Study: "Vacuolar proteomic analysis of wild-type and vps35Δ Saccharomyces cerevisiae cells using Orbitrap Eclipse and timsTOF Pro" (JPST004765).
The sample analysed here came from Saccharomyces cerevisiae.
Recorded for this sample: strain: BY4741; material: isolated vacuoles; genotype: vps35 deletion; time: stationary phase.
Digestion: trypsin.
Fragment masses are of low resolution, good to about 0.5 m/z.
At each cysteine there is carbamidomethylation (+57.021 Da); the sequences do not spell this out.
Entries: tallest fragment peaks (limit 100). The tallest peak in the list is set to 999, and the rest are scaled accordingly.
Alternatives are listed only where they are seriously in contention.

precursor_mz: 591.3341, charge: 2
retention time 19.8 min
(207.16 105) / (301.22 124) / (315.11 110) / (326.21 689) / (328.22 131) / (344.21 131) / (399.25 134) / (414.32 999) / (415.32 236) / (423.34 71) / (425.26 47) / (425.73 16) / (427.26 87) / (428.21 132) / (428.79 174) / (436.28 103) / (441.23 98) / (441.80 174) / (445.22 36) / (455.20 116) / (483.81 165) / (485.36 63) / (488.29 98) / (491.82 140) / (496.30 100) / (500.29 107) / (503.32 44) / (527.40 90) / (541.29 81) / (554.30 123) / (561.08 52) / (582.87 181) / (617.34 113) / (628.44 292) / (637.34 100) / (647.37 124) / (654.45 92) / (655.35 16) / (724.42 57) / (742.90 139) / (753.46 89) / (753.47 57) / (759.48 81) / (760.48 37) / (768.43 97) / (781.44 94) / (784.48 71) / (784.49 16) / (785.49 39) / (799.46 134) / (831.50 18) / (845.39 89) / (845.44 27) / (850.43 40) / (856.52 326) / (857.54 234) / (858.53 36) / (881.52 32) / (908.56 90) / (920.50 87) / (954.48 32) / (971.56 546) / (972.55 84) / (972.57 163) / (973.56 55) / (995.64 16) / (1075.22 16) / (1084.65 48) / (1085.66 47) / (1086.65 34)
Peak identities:
- b3, 326.21
- y4, 414.32
- y4 iso1, 415.32
- b4, 423.34
- y8^2, 428.79
- y5, 527.40
- b5, 554.30
- y6, 628.44
- b6-H2O, 637.34
- b6, 655.35
- y7, 759.48
- y7 iso1, 760.48
- b7, 768.43
- y8, 856.52
- y9-NH3, 954.48
- y9, 971.56
- y9 iso1, 972.55
- y10, 1084.65
What it could be:
#1 PIDPMTIPGLK: 0.99
Chemical formula: C54H92N12O15S
Theoretical neutral mass: 1180.6526 Da
Precursor mass error: +0.9 ppm
Intensity explained: 47%
Backbone bonds with an ion: 7 of 10
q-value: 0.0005
Species: Saccharomyces cerevisiae
Stretches of unproven order: P8-K11